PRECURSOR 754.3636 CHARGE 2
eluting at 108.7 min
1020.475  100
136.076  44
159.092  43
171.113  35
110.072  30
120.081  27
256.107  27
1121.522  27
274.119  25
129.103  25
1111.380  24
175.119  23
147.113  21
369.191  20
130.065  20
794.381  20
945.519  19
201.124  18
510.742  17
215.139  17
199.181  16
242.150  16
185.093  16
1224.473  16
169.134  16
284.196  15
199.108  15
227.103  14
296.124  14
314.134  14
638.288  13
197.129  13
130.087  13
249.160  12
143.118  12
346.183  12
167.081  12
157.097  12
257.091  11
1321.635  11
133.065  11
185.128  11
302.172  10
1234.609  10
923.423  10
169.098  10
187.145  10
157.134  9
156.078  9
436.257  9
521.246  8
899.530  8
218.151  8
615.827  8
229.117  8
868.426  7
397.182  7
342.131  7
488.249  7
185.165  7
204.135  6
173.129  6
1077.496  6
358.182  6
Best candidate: WSITPEGVYEGGGR
Est. probability: 0.99
Modified residues: none | Error: +1.6 ppm | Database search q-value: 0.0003 | Protein: Laminin subunit alpha lam-3 (lam-3, G5ECE3) | Measured neutral mass: 1506.713 Da | Stretches of unproven order: G7-V8, Y9-E10
Marked peaks: 175.119 y1 | 346.183 y4 | 638.288 y6 | 794.381 y8 | 923.423 y9 | 1020.475 y10 | 510.742 y10++ | 1121.522 y11 | 1234.609 y12 | 1321.635 y13 | 274.119 b2 | 488.249 b4 | 256.107 b2-H2O | 369.191 b3-H2O | 302.172 int(SIT) | 136.076 immonium Y | 159.092 immonium W

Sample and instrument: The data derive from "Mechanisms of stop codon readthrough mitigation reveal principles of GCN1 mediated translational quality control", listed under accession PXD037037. The study covers Caenorhabditis elegans and Homo sapiens. Peptides were produced with trypsin as the protease. Instrument used: Q Exactive HF. Fragmentation used: HCD.